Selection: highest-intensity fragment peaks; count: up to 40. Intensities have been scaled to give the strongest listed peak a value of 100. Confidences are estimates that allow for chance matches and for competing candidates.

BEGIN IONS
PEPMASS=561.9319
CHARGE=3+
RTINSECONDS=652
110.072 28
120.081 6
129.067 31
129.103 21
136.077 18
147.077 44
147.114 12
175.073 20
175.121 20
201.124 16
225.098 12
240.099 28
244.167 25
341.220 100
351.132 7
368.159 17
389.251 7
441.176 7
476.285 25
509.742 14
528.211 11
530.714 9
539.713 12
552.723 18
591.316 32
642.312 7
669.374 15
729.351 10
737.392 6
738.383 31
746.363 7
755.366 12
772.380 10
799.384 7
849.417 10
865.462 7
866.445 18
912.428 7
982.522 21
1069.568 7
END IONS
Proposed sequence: SSSESHSPLYMHPPK
Confidence in the match: 0.99
Modifications: none
Calculated monoisotopic mass: 1682.7723 Da
Intensity explained: 48%
Bond coverage: 6 of 14
Taxon: Homo sapiens
Measured neutral mass: 1682.774 Da
Fragment ions:
147.114 y1
244.167 y2
341.220 y3
772.380 y6
982.522 y8
755.366 y13++
175.073 b2
129.103 y1-H2O
746.363 y13-H2O++
147.077 a2
225.098 internal-SH
441.176 internal-SESH
642.312 internal-PLYMH
110.072 imm H
136.077 imm Y

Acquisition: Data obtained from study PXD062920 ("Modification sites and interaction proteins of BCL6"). Species sampled: Homo sapiens. Sample conditions: material: BCL6 immunocomplex gel band; extract: BCL6 immunoprecipitation, in-gel trypsin digest; treatment: bait: BCL6. Enzyme: trypsin. Instrument: Orbitrap Fusion Lumos (fragmentation by HCD).